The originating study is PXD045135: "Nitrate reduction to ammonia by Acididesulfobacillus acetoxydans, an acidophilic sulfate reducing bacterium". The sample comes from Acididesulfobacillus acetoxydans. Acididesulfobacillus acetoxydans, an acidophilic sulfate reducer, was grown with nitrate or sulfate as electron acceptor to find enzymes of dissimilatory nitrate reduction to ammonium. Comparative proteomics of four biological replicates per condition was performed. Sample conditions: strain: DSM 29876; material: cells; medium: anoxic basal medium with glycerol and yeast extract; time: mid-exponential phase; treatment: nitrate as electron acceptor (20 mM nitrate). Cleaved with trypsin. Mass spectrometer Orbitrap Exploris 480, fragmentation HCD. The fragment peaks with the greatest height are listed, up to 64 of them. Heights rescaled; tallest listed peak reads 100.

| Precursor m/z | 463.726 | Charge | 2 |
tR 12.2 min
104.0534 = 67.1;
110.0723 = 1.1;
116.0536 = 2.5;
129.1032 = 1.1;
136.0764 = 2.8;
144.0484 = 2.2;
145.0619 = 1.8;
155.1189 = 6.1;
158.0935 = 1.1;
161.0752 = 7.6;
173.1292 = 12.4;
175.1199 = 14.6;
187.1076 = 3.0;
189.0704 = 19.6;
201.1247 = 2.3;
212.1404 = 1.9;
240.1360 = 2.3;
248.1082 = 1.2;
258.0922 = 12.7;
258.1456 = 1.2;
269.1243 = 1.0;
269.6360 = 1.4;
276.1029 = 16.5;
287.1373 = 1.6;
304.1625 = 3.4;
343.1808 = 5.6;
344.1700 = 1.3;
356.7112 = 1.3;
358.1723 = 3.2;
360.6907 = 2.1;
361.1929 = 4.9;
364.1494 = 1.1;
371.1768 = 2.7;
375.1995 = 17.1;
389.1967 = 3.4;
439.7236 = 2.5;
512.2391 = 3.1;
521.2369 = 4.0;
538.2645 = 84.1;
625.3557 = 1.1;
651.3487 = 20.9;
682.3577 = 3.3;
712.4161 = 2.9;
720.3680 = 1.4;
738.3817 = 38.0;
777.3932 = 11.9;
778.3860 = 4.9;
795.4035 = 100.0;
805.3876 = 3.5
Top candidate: MGSIYAER (very high)
Formula: C39H63N11O13S
Theoretical neutral mass: 925.4328 Da
Matched intensity: 90%
Bonds covered: 7 of 7
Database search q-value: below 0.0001
Order not shown by the fragments: none
Annotation:
y1	175.12
y2	304.16
y3	375.20
y4	538.26
y4^2	269.64
y5	651.35
y6	738.38
y7	795.40
b2	189.07
b3	276.10
y1-17	158.09
y2-17	287.14
y3-17	358.17
y4-17	521.24
y6-18	720.37
y6-18^2	360.69
y7-18	777.39
y7-18^2	389.20
b3-18	258.09
b4-18	371.18
a2	161.08
a3	248.11
internal-GS	145.06
internal-SI-28	173.13
internal-SI	201.12
internal-GSI-18	240.14
internal-GSI	258.15
internal-YAE	364.15
imm. M	104.05
imm. Y	136.08